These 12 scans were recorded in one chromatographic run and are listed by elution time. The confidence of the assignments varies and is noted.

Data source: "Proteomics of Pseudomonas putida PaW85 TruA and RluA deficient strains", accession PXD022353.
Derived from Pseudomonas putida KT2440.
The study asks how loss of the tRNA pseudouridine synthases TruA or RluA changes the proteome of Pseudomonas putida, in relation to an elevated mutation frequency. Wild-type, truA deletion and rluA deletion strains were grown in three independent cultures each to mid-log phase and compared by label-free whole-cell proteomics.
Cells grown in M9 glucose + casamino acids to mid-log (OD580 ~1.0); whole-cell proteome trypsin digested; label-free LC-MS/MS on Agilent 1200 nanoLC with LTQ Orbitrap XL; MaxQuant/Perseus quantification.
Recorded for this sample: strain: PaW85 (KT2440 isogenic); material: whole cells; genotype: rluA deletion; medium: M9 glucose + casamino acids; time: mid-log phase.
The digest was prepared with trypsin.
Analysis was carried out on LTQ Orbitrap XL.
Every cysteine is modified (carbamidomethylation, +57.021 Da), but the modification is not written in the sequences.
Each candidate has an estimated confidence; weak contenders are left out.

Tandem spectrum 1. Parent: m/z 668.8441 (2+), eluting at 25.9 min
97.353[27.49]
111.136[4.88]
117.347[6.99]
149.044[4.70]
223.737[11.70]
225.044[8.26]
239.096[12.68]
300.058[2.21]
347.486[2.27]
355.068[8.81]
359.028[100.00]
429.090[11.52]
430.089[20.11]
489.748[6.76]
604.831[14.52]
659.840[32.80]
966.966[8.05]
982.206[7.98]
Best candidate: unidentified

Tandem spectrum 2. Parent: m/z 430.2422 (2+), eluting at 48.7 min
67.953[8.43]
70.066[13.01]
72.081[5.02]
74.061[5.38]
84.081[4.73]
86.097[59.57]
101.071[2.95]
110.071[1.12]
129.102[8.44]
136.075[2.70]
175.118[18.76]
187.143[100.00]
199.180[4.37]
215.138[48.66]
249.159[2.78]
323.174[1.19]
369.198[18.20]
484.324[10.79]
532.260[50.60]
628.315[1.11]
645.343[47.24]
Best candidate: TLIYGHR (70%); or none of these (30%)
Identified fragments:
67.953[8.43] ?
70.066[13.01] ?
72.081[5.02] ?
74.061[5.38] a1
84.081[4.73] ?
86.097[59.57] immonium L/I
101.071[2.95] ?
110.071[1.12] immonium H
129.102[8.44] ?
136.075[2.70] immonium Y
175.118[18.76] y1
187.143[100.00] a2
199.180[4.37] ?
215.138[48.66] b2
249.159[2.78] ?
323.174[1.19] y5^2+
369.198[18.20] y3
484.324[10.79] ?
532.260[50.60] y4
628.315[1.11] y5-NH3
645.343[47.24] y5

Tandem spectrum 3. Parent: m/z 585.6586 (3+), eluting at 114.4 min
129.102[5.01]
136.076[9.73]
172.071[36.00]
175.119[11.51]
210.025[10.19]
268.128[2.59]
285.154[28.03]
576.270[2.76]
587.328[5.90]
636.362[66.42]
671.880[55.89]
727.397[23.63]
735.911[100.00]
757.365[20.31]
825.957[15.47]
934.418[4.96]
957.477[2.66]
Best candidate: NGIQAPYTIRPGQAIR (90%)
Elemental formula: C77H127N25O22
Backbone bonds with an ion: 5 of 15
Protein: Metallopeptidase, M23B subfamily (PP_1622, Q88ME9)
Position in protein: 62-77
Identified fragments:
129.102[5.01] ?
136.076[9.73] immonium Y
172.071[36.00] b2
175.119[11.51] y1
210.025[10.19] ?
268.128[2.59] b3-NH3
285.154[28.03] b3
576.270[2.76] ?
587.328[5.90] ?
636.362[66.42] y11^2+
671.880[55.89] y12^2+
727.397[23.63] y13-NH3^2+
735.911[100.00] y13^2+
757.365[20.31] ?
825.957[15.47] ?
934.418[4.96] ?
957.477[2.66] ?

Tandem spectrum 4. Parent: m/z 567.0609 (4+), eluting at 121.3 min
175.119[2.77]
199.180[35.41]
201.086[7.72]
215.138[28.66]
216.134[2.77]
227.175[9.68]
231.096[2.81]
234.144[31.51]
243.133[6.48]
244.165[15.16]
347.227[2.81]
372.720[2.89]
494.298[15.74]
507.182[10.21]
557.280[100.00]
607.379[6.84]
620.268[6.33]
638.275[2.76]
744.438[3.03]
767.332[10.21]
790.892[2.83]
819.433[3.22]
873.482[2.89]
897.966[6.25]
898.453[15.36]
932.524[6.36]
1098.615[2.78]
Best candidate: unknown

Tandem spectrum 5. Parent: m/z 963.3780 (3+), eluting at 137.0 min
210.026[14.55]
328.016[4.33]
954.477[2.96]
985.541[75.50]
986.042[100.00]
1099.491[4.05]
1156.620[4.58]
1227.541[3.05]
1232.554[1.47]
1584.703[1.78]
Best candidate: unidentified

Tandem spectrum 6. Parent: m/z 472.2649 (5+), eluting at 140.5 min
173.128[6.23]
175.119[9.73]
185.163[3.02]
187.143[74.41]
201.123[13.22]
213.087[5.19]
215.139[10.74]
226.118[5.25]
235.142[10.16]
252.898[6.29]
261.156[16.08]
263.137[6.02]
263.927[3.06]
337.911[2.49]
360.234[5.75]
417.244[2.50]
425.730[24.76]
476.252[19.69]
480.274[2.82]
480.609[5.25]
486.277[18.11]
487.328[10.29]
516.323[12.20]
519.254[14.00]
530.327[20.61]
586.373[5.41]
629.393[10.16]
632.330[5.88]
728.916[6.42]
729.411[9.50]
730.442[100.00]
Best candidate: none found

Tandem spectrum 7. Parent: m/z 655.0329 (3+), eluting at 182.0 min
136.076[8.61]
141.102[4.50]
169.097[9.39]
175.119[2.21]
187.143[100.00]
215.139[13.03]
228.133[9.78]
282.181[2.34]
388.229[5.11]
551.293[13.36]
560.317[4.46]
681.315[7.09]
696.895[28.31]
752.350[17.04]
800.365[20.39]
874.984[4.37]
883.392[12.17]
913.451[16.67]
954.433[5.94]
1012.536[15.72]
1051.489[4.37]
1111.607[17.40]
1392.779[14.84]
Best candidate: TLGGLEPAIVTQVEHTGLK (60%); or none of these (40%)
Identified fragments:
136.076[8.61] ?
141.102[4.50] internal-PA-CO
169.097[9.39] internal-PA
175.119[2.21] ?
187.143[100.00] a2
215.139[13.03] b2
228.133[9.78] internal-QV
282.181[2.34] internal-PAI
388.229[5.11] ?
551.293[13.36] ?
560.317[4.46] ?
681.315[7.09] ?
696.895[28.31] y13^2+
752.350[17.04] ?
800.365[20.39] ?
874.984[4.37] y17^2+
883.392[12.17] ?
913.451[16.67] ?
954.433[5.94] ?
1012.536[15.72] y9
1051.489[4.37] ?
1111.607[17.40] y10
1392.779[14.84] y13

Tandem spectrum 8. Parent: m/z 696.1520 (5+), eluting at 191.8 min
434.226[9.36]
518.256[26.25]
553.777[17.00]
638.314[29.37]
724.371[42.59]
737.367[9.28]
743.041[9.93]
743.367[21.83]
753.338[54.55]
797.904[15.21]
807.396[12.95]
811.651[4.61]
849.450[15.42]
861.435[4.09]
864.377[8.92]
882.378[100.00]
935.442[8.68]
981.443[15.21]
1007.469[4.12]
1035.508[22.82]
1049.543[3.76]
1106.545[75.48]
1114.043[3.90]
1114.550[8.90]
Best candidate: no reliable match

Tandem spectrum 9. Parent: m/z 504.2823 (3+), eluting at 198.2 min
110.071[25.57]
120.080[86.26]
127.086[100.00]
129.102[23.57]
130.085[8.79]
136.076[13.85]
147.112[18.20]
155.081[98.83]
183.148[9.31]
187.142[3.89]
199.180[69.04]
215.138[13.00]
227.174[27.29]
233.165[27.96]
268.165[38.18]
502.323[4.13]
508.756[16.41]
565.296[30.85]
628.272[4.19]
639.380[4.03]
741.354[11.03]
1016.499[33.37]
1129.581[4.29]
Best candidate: GPLLLDDFHLIEK picked at isotope +1 (90%)
Elemental formula: C71H112N16O20
Backbone bonds with an ion: 7 of 12
Identified fragments:
110.071[25.57] immonium H
120.080[86.26] immonium F
127.086[100.00] a2
129.102[23.57] y1-H2O
130.085[8.79] y1-NH3
136.076[13.85] ?
147.112[18.20] y1
155.081[98.83] b2
183.148[9.31] ?
187.142[3.89] ?
199.180[69.04] internal-LL-CO
215.138[13.00] ?
227.174[27.29] internal-LL
233.165[27.96] ?
268.165[38.18] b3
502.323[4.13] y4
508.756[16.41] y8^2+
565.296[30.85] y9^2+
628.272[4.19] ?
639.380[4.03] y5
741.354[11.03] ?
1016.499[33.37] y8
1129.581[4.29] y9

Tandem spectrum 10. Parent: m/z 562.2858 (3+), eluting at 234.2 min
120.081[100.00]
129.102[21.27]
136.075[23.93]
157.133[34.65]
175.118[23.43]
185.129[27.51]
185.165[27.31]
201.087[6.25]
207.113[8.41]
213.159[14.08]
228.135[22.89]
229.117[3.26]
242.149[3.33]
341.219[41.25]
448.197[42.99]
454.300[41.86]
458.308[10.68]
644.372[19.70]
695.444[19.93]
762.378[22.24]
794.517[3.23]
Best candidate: none found

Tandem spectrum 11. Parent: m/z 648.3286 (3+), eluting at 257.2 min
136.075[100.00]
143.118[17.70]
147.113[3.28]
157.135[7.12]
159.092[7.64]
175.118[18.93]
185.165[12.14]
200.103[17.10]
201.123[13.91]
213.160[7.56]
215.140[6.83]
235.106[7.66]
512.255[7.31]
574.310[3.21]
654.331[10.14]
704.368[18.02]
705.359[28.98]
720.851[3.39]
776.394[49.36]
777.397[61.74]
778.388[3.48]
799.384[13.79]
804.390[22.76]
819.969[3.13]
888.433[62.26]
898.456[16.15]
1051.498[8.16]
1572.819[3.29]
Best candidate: TPFTGATGALQVWTSFMK (90%)
Elemental formula: C90H135N21O25S
Backbone bonds with an ion: 5 of 17
Protein: Penicillin-binding protein 1B (mrcB, Q88DY5)
Position in protein: 685-702
Identified fragments:
136.075[100.00] ?
143.118[17.70] ?
147.113[3.28] y1
157.135[7.12] ?
159.092[7.64] immonium W
175.118[18.93] ?
185.165[12.14] ?
200.103[17.10] ?
201.123[13.91] ?
213.160[7.56] ?
215.140[6.83] ?
235.106[7.66] ?
512.255[7.31] y4
574.310[3.21] ?
654.331[10.14] ?
704.368[18.02] ?
705.359[28.98] ?
720.851[3.39] ?
776.394[49.36] a9
777.397[61.74] ?
778.388[3.48] ?
799.384[13.79] y6
804.390[22.76] b9
819.969[3.13] ?
888.433[62.26] ?
898.456[16.15] y7
1051.498[8.16] ?
1572.819[3.29] ?

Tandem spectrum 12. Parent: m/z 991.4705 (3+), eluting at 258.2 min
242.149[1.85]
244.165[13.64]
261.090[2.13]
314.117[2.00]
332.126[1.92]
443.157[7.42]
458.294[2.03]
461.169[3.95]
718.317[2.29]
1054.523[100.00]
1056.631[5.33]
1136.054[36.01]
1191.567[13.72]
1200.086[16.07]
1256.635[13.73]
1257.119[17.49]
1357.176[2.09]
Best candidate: EMAELQYPQIYVDDLFSDADRIANR (90%)
Elemental formula: C130H198N34O44S
Backbone bonds with an ion: 6 of 24
Protein: enoyl-CoA hydratase (PP_2217, Q88KS2)
Position in protein: 69-93
Identified fragments:
242.149[1.85] internal-LQ
244.165[13.64] ?
261.090[2.13] b2
314.117[2.00] b3-H2O
332.126[1.92] b3
443.157[7.42] b4-H2O
458.294[2.03] ?
461.169[3.95] b4
718.317[2.29] ?
1054.523[100.00] y18^2+
1056.631[5.33] ?
1136.054[36.01] y19^2+
1191.567[13.72] y20-NH3^2+
1200.086[16.07] y20^2+
1256.635[13.73] y21^2+
1257.119[17.49] ?
1357.176[2.09] ?